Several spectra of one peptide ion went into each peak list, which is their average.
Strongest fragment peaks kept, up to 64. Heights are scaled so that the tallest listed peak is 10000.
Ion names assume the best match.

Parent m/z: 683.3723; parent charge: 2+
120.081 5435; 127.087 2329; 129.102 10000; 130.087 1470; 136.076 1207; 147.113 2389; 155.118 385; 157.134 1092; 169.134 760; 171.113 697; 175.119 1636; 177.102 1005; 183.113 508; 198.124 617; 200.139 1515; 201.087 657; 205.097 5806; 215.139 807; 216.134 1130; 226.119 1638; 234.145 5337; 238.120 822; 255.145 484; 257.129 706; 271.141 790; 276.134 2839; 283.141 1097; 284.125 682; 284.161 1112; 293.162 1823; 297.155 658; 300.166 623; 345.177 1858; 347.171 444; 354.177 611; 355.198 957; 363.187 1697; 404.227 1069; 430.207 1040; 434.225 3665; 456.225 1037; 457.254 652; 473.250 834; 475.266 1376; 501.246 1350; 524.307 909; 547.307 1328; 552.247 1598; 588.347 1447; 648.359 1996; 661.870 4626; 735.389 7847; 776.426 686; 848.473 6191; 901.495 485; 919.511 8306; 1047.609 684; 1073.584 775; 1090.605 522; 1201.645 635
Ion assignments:
y1 147.113
y2 234.145
y3 363.187
y4 434.225
y5 547.307
y6 648.359
y7 735.389
y8 848.473
y9 919.511
y10 1090.605
b2 205.097
b3 276.134
y1-H2O 129.102
y1-NH3 130.087
y2-H2O 216.134
y3-H2O 345.177
y9-H2O 901.495
y10-NH3 1073.584
b4-NH3 430.207
b5-NH3 501.246
a2 177.102
AE internal 201.087
TI internal 215.139
GAK[Carbamyl] internal 300.166
immonium F 120.081
Putative peptide: FGAK[Carbamyl]AISTIAESK
P(correct): 90%
Next best: [Carbamyl]-FGAKAISTIAESK 5%
Molecular formula: C60H100N16O20
Calculated mass: 1364.7300 Da
Matched intensity: 66%
Backbone bonds with an ion: 11 of 12
Species: Escherichia coli
Order taken from the database: F1-G2

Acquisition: In terms of species, the sample is from Escherichia coli. Acquired with HCD fragmentation.